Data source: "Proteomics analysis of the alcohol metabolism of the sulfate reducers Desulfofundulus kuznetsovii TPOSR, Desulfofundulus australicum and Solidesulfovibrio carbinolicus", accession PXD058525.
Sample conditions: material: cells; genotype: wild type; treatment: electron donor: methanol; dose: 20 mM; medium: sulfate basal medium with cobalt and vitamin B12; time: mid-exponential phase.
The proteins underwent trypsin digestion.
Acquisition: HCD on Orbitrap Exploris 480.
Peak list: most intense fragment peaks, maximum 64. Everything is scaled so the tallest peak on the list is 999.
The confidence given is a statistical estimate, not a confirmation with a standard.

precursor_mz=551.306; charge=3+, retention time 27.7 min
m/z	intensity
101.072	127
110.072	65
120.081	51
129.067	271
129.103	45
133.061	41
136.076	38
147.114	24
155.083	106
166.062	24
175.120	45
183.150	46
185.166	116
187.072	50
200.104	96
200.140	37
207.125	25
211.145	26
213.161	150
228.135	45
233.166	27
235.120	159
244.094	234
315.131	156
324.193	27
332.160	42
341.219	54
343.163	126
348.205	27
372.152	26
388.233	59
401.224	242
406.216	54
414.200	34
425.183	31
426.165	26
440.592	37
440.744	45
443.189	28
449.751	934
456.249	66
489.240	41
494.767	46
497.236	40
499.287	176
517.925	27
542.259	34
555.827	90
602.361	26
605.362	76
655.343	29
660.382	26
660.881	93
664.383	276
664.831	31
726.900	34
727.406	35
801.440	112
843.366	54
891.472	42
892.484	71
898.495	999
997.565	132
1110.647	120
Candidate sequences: {"AGADQVLVPHLYGGVR": "99%"}
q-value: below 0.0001
Annotation:
101.072	127	a2
110.072	65	H immonium
120.081	51	none
129.067	271	b2
129.103	45	none
133.061	41	none
136.076	38	Y immonium
147.114	24	none
155.083	106	none
166.062	24	none
175.120	45	y1
183.150	46	none
185.166	116	VL-CO internal
187.072	50	AD internal
200.104	96	b3
200.140	37	QV-CO internal
207.125	25	PH-CO internal
211.145	26	none
213.161	150	VL internal
228.135	45	QV internal
233.166	27	none
235.120	159	PH internal
244.094	234	DQ internal
315.131	156	b4
324.193	27	none
332.160	42	none
341.219	54	QVL internal
343.163	126	DQV internal
348.205	27	PHL internal
372.152	26	GADQ internal
388.233	59	y4
401.224	242	y7++
406.216	54	none
414.200	34	ADQV internal
425.183	31	b5-H2O
426.165	26	b5-NH3
440.592	37	none
440.744	45	none
443.189	28	b5
449.751	934	y8++
456.249	66	DQVL internal
489.240	41	none
494.767	46	b10++
497.236	40	none
499.287	176	y9++
517.925	27	none
542.259	34	b6
555.827	90	y10++
602.361	26	none
605.362	76	y11++
655.343	29	b7
660.382	26	none
660.881	93	y12-NH3++
664.383	276	y6
664.831	31	none
726.900	34	y13++
727.406	35	y13++ isotope
801.440	112	y7
843.366	54	none
891.472	42	none
892.484	71	none
898.495	999	y8
997.565	132	y9
1110.647	120	y10